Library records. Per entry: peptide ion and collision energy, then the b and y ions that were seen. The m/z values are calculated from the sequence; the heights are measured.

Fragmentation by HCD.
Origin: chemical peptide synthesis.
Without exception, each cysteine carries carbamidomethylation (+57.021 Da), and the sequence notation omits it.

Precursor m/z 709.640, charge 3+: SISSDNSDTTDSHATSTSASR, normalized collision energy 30
mass: 175.119 int: 2.46 ion: y1, mass: 201.123 int: 35.62 ion: b2, mass: 288.155 int: 7.79 ion: b3, mass: 420.220 int: 4.04 ion: y4, mass: 459.225 int: 2.44 ion: y9++, mass: 502.741 int: 6.09 ion: y10++
mass: 521.268 int: 2.04 ion: y5, mass: 560.255 int: 1.93 ion: y11++, mass: 608.300 int: 7.71 ion: y6, mass: 610.779 int: 5.74 ion: y12++, mass: 661.303 int: 13.61 ion: y13++, mass: 709.348 int: 21.41 ion: y7
mass: 718.816 int: 14.51 ion: y14++, mass: 762.332 int: 18.63 ion: y15++, mass: 780.385 int: 13.71 ion: y8, mass: 819.354 int: 17.40 ion: y16++, mass: 876.867 int: 17.42 ion: y17++, mass: 917.444 int: 5.69 ion: y9
mass: 920.383 int: 25.17 ion: y18++, mass: 963.899 int: 100.00 ion: y19++, mass: 1004.476 int: 11.00 ion: y10, mass: 1119.503 int: 5.46 ion: y11, mass: 1220.550 int: 5.01 ion: y12, mass: 1321.598 int: 3.51 ion: y13
mass: 1436.625 int: 2.22 ion: y14

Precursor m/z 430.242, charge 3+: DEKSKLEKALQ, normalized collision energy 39
mass: 147.076 int: 100.00 ion: y1, mass: 245.077 int: 14.83 ion: b2, mass: 260.160 int: 16.92 ion: y2, mass: 331.198 int: 2.84 ion: y3, mass: 373.172 int: 6.03 ion: b3, mass: 415.261 int: 4.00 ion: y7++
mass: 415.716 int: 3.09 ion: b7++, mass: 458.777 int: 2.65 ion: y8++, mass: 459.293 int: 15.42 ion: y4, mass: 460.204 int: 14.34 ion: b4, mass: 479.764 int: 4.00 ion: b8++, mass: 515.282 int: 7.63 ion: b9++
mass: 522.824 int: 4.03 ion: y9++, mass: 587.346 int: 3.81 ion: y10++, mass: 588.335 int: 14.36 ion: y5, mass: 701.419 int: 9.44 ion: y6, mass: 830.425 int: 4.37 ion: b7, mass: 916.546 int: 2.53 ion: y8
mass: 1029.557 int: 1.27 ion: b9

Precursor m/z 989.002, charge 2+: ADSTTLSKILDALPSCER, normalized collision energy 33
mass: 175.119 int: 35.64 ion: y1, mass: 589.283 int: 9.40 ion: b6, mass: 648.277 int: 87.55 ion: y5, mass: 651.348 int: 10.86 ion: y11++, mass: 761.361 int: 37.04 ion: y6, mass: 832.398 int: 62.74 ion: y7
mass: 895.969 int: 26.07 ion: y16++, mass: 917.494 int: 35.89 ion: b9, mass: 947.425 int: 51.95 ion: y8, mass: 1060.509 int: 100.00 ion: y9, mass: 1145.605 int: 27.08 ion: b11, mass: 1173.593 int: 66.11 ion: y10
mass: 1301.688 int: 37.79 ion: y11, mass: 1388.720 int: 49.85 ion: y12